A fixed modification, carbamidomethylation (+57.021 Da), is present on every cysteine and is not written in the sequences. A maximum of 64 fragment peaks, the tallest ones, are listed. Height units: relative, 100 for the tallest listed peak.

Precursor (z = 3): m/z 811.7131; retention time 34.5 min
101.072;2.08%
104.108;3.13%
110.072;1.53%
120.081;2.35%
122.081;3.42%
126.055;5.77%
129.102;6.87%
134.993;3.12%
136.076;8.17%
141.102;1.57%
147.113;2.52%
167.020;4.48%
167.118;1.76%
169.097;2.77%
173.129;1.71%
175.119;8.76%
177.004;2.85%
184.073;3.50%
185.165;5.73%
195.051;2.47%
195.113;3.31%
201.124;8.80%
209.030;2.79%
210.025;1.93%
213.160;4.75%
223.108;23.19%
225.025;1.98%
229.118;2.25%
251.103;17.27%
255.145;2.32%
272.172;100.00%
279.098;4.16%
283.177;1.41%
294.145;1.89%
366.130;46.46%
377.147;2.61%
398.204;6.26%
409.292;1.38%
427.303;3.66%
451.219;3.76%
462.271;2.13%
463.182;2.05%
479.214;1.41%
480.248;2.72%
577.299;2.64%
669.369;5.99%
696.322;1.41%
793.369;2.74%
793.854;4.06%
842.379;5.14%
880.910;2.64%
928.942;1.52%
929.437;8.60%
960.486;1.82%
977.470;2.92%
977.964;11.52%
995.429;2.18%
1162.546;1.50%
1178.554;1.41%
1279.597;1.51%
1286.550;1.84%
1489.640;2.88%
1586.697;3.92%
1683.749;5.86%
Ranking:
* SYDIPPPAVDTDSDQYPGKDPR, 0.90
PTMs: none
Formula: C106H157N27O39
Calculated monoisotopic mass: 2432.1132 Da
Share of listed intensity explained: 72%
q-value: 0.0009
Observed mass: 2432.117 Da
Residues the ladder does not order: S1-Y2, P7-D12, S13-D14, Q15-Y16, P17-D20
Labelled peaks:
175.119	y(1)+
272.172	y(2)+
669.369	y(6)+
960.486	y(8)+
1162.546	y(10)+
880.910	y(16)++
929.437	y(17)++
977.964	y(18)++
251.103	b(2)+
366.130	b(3)+
479.214	b(4)+
255.145	y(2)-NH3+
223.108	a(2)+
451.219	a(4)+
141.102	internal-PA-CO
167.118	internal-PP-CO
169.097	internal-PA
195.113	internal-PP
201.124	internal-DI-CO
229.118	internal-DI
279.098	internal-YD
283.177	internal-PGK
398.204	internal-PGKD
462.271	internal-PPPAV
480.248	internal-PPAVD
577.299	internal-PPPAVD
101.072	Imm-Q
136.076	Imm-Y

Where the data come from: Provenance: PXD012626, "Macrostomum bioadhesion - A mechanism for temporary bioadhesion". The analysed material came from Macrostomum lignano. Sample details: strain: DV1. The peptides come from proteins digested with trypsin. Data were collected with HCD fragmentation on Q Exactive.